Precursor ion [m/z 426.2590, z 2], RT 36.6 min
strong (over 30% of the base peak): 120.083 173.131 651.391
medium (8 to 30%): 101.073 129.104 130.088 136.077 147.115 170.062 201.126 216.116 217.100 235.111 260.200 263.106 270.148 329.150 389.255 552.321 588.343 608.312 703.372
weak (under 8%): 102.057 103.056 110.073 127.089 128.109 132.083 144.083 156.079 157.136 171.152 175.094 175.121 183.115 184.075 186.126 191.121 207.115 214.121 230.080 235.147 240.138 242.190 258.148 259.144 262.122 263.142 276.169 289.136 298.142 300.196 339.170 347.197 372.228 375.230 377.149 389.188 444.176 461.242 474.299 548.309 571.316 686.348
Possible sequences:
1. TVVYITR (confidence 99%)
PTMs: none | Molecular formula: C39H66N10O11 | Theoretical neutral mass: 850.4913 Da | Mass error: +14.3 ppm | Explained intensity: 35% | Bonds covered: 5 of 6 | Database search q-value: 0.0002 | Source protein: Heavy metal translocating P-type ATPase (RAK27_01785, A0AAW9K223) | Precursor neutral mass: 850.503 Da | Order not shown by the fragments: T1-V2
Assignments:
Imm-Y	136.077
a(2)	173.131
y(1)	175.121
b(2)-H2O	183.115
b(2)	201.126
y(2)-NH3	259.144
y(2)	276.169
b(3)	300.196
y(3)-NH3	372.228
y(3)	389.255
y(4)	552.321
y(5)	651.391
Likely co-fragmented peptide: FDNVDIK [z=2] - y(1) 147.115, y(2) 260.200, b(2) 263.106, y(3) 375.230, b(3) 377.149, y(4) 474.299, y(5) 588.343, y(6) 703.372

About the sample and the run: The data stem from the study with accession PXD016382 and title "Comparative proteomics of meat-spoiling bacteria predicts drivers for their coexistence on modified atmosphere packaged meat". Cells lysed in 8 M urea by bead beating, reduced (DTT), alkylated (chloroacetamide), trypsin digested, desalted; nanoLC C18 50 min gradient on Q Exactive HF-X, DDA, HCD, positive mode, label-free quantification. Experimental condition: material: bacterial cells; medium: meat simulation medium; time: exponential growth phase. Cleavage enzyme: trypsin. The instrument in this experiment was Q Exactive HF-X; ions were fragmented by HCD.